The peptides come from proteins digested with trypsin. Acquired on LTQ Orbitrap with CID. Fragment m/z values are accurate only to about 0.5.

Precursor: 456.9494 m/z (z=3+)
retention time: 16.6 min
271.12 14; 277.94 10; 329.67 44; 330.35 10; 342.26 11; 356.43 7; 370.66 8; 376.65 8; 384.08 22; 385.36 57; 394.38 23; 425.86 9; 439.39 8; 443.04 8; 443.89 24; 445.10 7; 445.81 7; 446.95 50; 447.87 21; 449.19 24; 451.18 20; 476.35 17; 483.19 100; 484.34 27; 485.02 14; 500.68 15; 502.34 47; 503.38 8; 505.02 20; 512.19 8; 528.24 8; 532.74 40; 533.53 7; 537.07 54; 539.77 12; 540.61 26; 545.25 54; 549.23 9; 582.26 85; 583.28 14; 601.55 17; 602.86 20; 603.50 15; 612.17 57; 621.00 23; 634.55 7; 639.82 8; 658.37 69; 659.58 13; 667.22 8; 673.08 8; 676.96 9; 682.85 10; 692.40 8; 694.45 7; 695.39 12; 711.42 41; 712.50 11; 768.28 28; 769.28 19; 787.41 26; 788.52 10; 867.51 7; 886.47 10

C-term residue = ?
K = lysine.

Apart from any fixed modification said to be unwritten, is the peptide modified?
Nope.

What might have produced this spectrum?
NRIVVEGVNKIK - firm, 99%

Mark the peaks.
- b_2, 271.12
- y_6 2+, 329.67
- b_6 2+, 356.43
- b_3, 384.08
- y_7 2+, 394.38
- y_8 2+, 443.89
- prec-H2O 3+, 451.18
- b_4, 483.19
- b_4 13C, 484.34
- y_4, 502.34
- y_4 13C, 503.38
- b_5, 582.26
- b_5 13C, 583.28
- b_11 2+, 612.17
- y_6, 658.37
- b_6-NH3, 694.45
- b_6, 711.42
- b_6 13C, 712.50
- b_7, 768.28
- y_7, 787.41
- y_7 13C, 788.52
- b_8, 867.51
- y_8, 886.47

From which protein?
Large ribosomal subunit protein uL24 (rplX, Q88XX5), residues 31 to 42.

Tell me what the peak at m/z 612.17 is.
The ion b_11 2+ accounts for m/z 612.17: the first 11 residues (NRIVVEGVNKI), charge 2+.

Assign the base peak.
The identity of the m/z 483.19 peak is b_4: the first 4 residues (NRIV), charge 1+.